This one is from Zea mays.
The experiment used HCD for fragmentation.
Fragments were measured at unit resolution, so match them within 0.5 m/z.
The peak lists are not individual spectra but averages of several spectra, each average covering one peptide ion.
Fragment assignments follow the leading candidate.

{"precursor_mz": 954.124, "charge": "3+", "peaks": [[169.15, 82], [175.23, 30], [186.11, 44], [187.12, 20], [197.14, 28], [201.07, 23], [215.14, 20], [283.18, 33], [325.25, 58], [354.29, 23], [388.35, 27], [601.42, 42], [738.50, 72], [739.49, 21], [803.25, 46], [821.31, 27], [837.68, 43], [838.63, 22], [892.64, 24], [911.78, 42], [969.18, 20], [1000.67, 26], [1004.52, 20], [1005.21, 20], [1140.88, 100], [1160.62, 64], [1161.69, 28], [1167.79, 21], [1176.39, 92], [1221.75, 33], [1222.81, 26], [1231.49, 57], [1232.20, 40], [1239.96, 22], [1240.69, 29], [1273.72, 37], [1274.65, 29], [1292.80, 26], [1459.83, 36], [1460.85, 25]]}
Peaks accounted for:
175.23 y1 +R
388.35 y3 +VN
601.42 y5 +NV
738.50 y6 +H
837.68 y7 +V
1000.67 y8 +Y
1160.62 y9 +C(cam)
1459.83 y11 +WL
911.78 y14 2+ +FSQ
969.18 y15 2+ +D
1004.52 y16 2+ +A
1140.88 y19 2+ +GSQ
1176.39 y20 2+ +A
1239.96 y21 2+ +Q
892.64 y23 3+ +PV
186.11 b2 +AN
283.18 b3 +P
169.15 b2-NH3
354.29 a4
1273.72 y10 or b13
739.49 y6 iso1
838.63 y7 iso1
1161.69 y9 iso1
1460.85 y11 iso1
Assignment: ANPVQAGSQADFSQWLC(cam)YVHNVVNR (confidence 99%)
Elemental formula: C125H186N38O38S
Share of listed intensity explained: 66%
Backbone bonds with an ion: 16 of 24
Order taken from the database: A1-N2, G7-Q9, F12-Q14, W15-L16, N21-V22, V23-N24